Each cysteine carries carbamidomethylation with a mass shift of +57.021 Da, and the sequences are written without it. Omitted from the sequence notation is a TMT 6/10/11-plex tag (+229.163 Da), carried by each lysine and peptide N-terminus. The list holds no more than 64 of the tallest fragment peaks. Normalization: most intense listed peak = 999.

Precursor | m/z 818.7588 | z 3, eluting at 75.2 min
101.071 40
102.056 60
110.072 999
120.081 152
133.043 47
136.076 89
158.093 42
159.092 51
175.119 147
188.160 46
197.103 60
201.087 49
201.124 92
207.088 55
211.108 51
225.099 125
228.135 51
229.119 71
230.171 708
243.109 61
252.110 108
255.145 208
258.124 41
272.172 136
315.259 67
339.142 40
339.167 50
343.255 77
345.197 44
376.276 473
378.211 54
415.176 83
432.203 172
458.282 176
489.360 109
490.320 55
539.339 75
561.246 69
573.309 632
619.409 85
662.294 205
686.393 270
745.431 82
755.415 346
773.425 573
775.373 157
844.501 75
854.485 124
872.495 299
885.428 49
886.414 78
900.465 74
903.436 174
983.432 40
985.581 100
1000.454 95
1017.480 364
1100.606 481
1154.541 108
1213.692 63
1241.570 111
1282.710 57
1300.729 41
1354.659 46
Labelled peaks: [(101.071, "imm(Q)"), (102.056, "imm(E)"), (110.072, "imm(H)"), (133.043, "imm(C(cam))"), (158.093, "y1-NH3"), (175.119, "y1"), (197.103, "int. SH-CO"), (201.124, "int. LS"), (207.088, "int. SH-H2O"), (225.099, "int. SH"), (229.119, "int. DL"), (230.171, "cleaved tag"), (243.109, "int. NQ"), (252.110, "int. HN"), (255.145, "y2-NH3"), (272.172, "y2"), (315.259, "a1"), (339.142, "int. SHN"), (343.255, "b1"), (415.176, "y3-NH3"), (432.203, "y3"), (458.282, "b2"), (561.246, "y4"), (573.309, "b3"), (662.294, "y5"), (686.393, "b4"), (745.431, "a5"), (755.415, "b5-H2O"), (773.425, "b5"), (775.373, "y6"), (844.501, "a6"), (854.485, "b6-H2O"), (872.495, "b6"), (885.428, "y7-H2O"), (886.414, "y7-NH3"), (903.436, "y7"), (985.581, "b7"), (1000.454, "y8-NH3"), (1017.480, "y8"), (1100.606, "b8"), (1154.541, "y9"), (1213.692, "b9"), (1241.570, "y10"), (1282.710, "b10-H2O"), (1300.729, "b10"), (1354.659, "y11")]
Interpretation: LDDLSVLDLSHNQLTECPR
Posterior probability: 99%
Mods: only the fixed ones | Precursor mass error: +5.0 ppm | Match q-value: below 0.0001 | Source protein: Protein flightless-1 homolog (Flii, Q9JJ28) | Position in protein: 103-121 | Taxon: Mus musculus | Observed mass: 2453.255 Da | Residues whose order the peaks leave open: none

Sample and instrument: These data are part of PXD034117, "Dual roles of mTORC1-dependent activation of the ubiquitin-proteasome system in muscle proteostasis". Species: Mus musculus. The sample: material: skeletal muscle. Protein digestion was performed with trypsin. MS instrument: Q Exactive HF.